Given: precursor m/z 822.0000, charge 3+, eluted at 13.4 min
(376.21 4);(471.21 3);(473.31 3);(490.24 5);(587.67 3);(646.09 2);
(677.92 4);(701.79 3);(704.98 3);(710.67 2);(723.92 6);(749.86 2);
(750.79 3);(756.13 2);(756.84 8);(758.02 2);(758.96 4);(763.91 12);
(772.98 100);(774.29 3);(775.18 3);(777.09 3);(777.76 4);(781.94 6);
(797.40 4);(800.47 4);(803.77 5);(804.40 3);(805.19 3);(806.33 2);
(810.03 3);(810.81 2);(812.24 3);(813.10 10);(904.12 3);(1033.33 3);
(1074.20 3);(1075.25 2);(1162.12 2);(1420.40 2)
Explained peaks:
y1: 376.21
y2-NH3: 473.31
y2: 490.24
b10-H2O 2+: 701.79
b10 2+: 710.67
b7: 1033.33
b10: 1420.40
Ranked matches:
  (+229.16)-DGDEEEEEEEEES(+79.97)ENK(+229.16) (0.90)
PTMs: a TMT 6/10/11-plex tag on the N-terminus, phosphorylation on S13 and a TMT 6/10/11-plex tag on K16; Monoisotopic mass: 2462.9740 Da; Intensity explained: 9%; Backbone bonds with an ion: 4 of 15; Protein: Zinc finger E-box-binding homeobox 2 (Zeb2, Q9R0G7); Taxon: Mus musculus; Order not fixed by the main ion series: D1-E7, E11-E14

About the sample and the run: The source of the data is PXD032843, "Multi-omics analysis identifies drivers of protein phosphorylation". Organism: Mus musculus. Sample details: strain: Collaborative Cross strains (mixed in multiplex); material: liver; treatment: fasted 6 hours; extract: Fe-NTA phosphopeptide enrichment; multiplexed samples: male and female mice of 58 Collaborative Cross strains plus pooled reference. Protein cleavage by trypsin. Ion dissociation was performed by CID. Low-resolution MS/MS; allow 0.5 m/z on fragment masses.